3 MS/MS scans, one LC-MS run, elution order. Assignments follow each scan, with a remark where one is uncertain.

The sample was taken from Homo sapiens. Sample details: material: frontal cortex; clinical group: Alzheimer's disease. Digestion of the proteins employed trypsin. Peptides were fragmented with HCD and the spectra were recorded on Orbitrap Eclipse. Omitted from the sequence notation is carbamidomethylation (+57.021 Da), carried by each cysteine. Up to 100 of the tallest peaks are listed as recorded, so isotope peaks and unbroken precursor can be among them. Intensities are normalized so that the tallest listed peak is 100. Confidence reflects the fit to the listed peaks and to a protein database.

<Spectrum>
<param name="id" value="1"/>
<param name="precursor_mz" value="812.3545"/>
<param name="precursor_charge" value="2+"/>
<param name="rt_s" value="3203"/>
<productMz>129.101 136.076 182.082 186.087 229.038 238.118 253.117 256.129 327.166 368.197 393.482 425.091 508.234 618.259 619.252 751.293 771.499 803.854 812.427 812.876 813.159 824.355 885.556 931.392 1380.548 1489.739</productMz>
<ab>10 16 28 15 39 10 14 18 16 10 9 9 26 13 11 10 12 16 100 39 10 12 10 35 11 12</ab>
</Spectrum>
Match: GQPGNAYDGAGQPSAAY
Est. probability: 90%
Modifications: none; Chemical formula: C69H98N20O26; Source protein: RNA-binding protein 14 (RBM14, Q96PK6); Precursor neutral mass: 1622.694 Da; Order not shown by the fragments: G1-Q2, P3-A10, G11-Q12, P13-A15
Peaks accounted for:
  136.076 immonium Y
  182.082 y1
  186.087 b2
  238.118 PSA-H2O internal
  253.117 y2
  256.129 PSA internal
  327.166 PSAA internal
  508.234 y5
  803.854 parent-NH3++
  931.392 b10

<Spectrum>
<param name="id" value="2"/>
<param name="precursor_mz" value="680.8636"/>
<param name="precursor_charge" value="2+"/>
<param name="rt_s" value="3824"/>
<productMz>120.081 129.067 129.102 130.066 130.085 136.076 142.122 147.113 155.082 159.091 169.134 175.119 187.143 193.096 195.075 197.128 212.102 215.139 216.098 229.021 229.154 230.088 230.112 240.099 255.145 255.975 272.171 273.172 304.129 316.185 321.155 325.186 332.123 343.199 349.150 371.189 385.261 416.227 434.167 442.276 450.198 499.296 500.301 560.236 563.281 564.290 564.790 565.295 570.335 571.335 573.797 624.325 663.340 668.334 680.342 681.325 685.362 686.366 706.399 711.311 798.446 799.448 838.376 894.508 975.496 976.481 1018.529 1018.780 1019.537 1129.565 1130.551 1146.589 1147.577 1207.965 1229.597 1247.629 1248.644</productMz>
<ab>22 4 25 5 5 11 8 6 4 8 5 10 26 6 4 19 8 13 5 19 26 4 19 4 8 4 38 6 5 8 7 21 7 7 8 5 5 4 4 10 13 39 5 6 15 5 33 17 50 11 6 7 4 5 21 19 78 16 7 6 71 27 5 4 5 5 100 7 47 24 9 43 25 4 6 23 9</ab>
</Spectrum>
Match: no peptide assigned
Precursor neutral mass: 1359.713 Da

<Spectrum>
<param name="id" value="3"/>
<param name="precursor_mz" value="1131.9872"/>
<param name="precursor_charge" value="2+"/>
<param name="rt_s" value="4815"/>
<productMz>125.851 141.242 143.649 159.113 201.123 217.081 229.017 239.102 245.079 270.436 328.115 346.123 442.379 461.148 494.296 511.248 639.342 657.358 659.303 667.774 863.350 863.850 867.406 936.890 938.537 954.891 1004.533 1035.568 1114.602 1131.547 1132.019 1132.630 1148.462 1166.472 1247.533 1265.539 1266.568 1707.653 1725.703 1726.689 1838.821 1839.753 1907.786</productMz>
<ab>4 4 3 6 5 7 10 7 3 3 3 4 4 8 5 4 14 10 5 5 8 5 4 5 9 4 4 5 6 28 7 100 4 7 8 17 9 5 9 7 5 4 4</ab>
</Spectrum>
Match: ESETCDHPPIVSEEDISVGY
Est. probability: 90%
Modifications: only the fixed ones; Chemical formula: C95H143N23O39S; Source protein: Ankyrin-2 (ANK2, Q01484); Precursor neutral mass: 2261.960 Da; Order not shown by the fragments: E1-S2, T4-I10, S12-D15, I16-V18, G19-Y20
Peaks accounted for:
  217.081 b2
  239.102 y2
  328.115 b3-H2O
  346.123 b3
  461.148 SEED internal
  494.296 PPIVS internal
  863.350 b15++
  863.850 b15++ isotope
  1148.462 b10-H2O
  1166.472 b10
  1247.533 b11-H2O
  1265.539 b11
  1707.653 b15-H2O
  1725.703 b15
  1907.786 b17-H2O